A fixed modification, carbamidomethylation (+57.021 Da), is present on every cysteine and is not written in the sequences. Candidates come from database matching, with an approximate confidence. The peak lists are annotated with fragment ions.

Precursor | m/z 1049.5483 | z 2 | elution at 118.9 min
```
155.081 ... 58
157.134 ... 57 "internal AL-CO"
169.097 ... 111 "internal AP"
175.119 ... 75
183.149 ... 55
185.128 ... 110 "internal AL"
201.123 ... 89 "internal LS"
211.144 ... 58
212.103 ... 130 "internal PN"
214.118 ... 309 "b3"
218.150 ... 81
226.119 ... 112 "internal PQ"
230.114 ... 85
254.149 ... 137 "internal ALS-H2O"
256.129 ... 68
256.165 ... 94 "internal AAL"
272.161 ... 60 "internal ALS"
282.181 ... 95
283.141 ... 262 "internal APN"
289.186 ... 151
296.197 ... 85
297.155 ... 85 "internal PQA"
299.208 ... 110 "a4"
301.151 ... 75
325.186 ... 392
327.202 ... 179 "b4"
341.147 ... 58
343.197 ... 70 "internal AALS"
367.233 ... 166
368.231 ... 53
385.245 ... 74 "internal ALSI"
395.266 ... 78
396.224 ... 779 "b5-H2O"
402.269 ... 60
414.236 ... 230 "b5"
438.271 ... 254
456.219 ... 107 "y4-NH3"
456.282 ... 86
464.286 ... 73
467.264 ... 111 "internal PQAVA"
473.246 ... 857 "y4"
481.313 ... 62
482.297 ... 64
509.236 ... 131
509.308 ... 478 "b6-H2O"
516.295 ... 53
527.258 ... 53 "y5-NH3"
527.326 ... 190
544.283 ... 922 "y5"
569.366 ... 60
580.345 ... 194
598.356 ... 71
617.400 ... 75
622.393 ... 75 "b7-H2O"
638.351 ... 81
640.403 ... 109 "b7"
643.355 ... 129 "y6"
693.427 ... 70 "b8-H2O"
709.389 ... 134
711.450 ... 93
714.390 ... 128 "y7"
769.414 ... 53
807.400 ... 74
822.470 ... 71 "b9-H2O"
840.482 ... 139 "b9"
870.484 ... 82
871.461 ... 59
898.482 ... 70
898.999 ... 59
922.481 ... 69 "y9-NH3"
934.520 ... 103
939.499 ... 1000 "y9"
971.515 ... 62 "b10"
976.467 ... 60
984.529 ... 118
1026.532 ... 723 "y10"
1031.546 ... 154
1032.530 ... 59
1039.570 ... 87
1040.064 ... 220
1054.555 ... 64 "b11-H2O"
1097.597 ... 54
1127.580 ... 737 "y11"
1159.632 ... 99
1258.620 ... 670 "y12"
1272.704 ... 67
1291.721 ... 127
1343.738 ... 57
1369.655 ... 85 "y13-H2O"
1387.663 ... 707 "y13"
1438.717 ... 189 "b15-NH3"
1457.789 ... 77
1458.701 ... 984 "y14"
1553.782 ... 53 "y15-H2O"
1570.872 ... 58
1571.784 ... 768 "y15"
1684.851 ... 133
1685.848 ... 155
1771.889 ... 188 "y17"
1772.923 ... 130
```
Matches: {"AAALSILAEMTSPQAVAPNRS": "99%"}
Modified residues: none
Calculated mass: 2097.0888 Da
Explained intensity: 70%
Organism: Ruegeria pomeroyi
Order not shown by the fragments: P13-Q14, P18-S21
Probable second peptide in the scan: QTAGPALNALKDEINSALAAK/2 at m/z 1048.57, with y2 218.150, b2 230.114, y3 289.186, b3 301.151, y4 402.269, y11 1159.632, y14 1457.789, y15 1570.872

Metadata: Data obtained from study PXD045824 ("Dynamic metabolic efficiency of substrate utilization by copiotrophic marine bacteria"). The study's record names Alteromonas macleodii and Ruegeria pomeroyi DSS-3. Sample conditions: strain: DSS-3; material: cells; medium: glucose + acetate. Proteolysis was carried out with trypsin. Instrument: Orbitrap Fusion.